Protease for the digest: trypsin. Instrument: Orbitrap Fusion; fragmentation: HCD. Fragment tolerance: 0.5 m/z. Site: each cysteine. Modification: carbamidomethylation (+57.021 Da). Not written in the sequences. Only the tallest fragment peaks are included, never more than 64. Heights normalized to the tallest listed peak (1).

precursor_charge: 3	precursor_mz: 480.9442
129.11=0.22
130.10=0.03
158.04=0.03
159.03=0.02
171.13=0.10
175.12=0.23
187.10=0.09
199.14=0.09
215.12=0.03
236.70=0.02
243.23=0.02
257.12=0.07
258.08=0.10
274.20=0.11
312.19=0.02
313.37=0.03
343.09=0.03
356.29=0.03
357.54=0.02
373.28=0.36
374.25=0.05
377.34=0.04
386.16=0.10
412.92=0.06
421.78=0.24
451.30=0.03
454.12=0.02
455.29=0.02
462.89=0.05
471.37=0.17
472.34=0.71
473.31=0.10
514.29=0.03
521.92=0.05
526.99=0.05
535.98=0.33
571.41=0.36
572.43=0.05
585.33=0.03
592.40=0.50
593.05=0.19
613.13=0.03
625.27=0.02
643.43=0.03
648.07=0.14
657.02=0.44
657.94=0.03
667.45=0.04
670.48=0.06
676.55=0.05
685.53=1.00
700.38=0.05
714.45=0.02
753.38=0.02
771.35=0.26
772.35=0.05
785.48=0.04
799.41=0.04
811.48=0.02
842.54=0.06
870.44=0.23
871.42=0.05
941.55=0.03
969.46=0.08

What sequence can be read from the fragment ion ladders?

In neutral form, the 3+ precursor at m/z 480.9442 has a mass of 1439.811 Da.

y series, reading in from the C-terminus, initial value water plus a proton (19.018):
y1 175.12: +156.10 = R
y2 274.20: +99.08 = V
y3 373.28: +99.08 = V
y4 472.34: +99.06 = V
y5 571.41: +99.07 = V
y6 670.48: +99.07 = V
y7 785.48: +115.00 = D
y8 941.55: +156.07 = R
Last y ion to whole peptide (MH+): 499.27 = residues left unassigned

Take a proton (1.007) as the start and read the b series from the N-terminus:
b(n) 129.11: +128.10 = a gap, perhaps K/Q, or A + G
b(n) 258.08: +128.97 = E
b(n) 771.35: +513.27 = residues left unassigned
b(n) 870.44: +99.09 = V
b(n) 969.46: +99.02 = V

From b 258.08, y 941.55 and the neutral mass: 242.20 = a gap, perhaps E + L/I, or K/Q + N

Reading, N- to C-terminus: <gap 128.10>E<gap 242.20>RDVVVVVR (unresolved stretches are given as masses).

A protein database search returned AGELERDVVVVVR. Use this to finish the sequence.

128.10 = AG (calculated 128.059)
242.20 = LE (calculated 242.127)
The whole peptide comes to 1439.810 Da, against 1439.811 measured.

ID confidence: secure
Assigned peaks: 129.11 b2, 175.12 y1, 187.10 y3 2+, 236.70 y4 2+, 258.08 b3, 274.20 y2, 356.29 y3-NH3, 373.28 y3, 374.25 y3 isotope, 386.16 b7 2+, 455.29 y4-NH3, 471.37 y8 2+, 472.34 y4, 473.31 y4 isotope, 535.98 y9 2+, 571.41 y5, 572.43 y5 isotope, 592.40 y10 2+, 648.07 y11-H2O 2+, 657.02 y11 2+, 670.48 y6, 685.53 y12 2+, 753.38 b7-H2O, 771.35 b7, 772.35 b7 isotope, 785.48 y7, 870.44 b8, 871.42 b8 isotope, 941.55 y8, 969.46 b9